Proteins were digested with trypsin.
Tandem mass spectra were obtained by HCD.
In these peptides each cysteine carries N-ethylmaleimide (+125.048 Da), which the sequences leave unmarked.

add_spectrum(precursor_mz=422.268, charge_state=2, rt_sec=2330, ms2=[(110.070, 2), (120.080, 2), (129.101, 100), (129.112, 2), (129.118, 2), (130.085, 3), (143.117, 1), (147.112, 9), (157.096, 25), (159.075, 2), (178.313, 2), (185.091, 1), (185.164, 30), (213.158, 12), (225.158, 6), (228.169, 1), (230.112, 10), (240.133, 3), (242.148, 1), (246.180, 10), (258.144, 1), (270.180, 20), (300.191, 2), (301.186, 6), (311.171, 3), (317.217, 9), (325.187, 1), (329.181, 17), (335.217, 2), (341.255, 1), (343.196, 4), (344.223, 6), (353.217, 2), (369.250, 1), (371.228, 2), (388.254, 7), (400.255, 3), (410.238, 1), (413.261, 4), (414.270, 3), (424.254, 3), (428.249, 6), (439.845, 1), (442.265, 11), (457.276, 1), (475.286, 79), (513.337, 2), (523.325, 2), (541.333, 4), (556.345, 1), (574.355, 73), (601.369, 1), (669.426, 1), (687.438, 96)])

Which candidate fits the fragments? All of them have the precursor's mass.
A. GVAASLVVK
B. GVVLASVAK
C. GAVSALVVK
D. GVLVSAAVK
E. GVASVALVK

Option: D; peptide: GVLVSAAVK. Per candidate, the matched b and y ions number 5 for A, 7 for B, 2 for C, 11 for D and 5 for E.

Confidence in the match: 99%
Marked peaks:
* 129.10 = a2
* 687.44 = y7
* 475.29 = y5
* 574.36 = y6
* 185.16 = internal-VL-CO
* 157.10 = b2
* 270.18 = b3
* 329.18 = internal-VSAA
* 213.16 = internal-VL
* 246.18 = y2
* 230.11 = internal-SAA
* 147.11 = y1
* 317.22 = y3
* 388.25 = y4
* 344.22 = y7++
* 413.26 = precursor-H2O++
* 130.09 = y1-NH3
* 240.13 = internal-VSA-H2O
* 335.22 = y7-H2O++
* 371.23 = y4-NH3
* 159.08 = internal-SA
* 300.19 = y3-NH3
* 258.14 = internal-VSA
* 556.35 = y6-H2O
* 228.17 = y2-H2O
* 341.26 = a4
* 242.15 = internal-AAV
* 369.25 = b4
* 457.28 = y5-H2O
* 669.43 = y7-H2O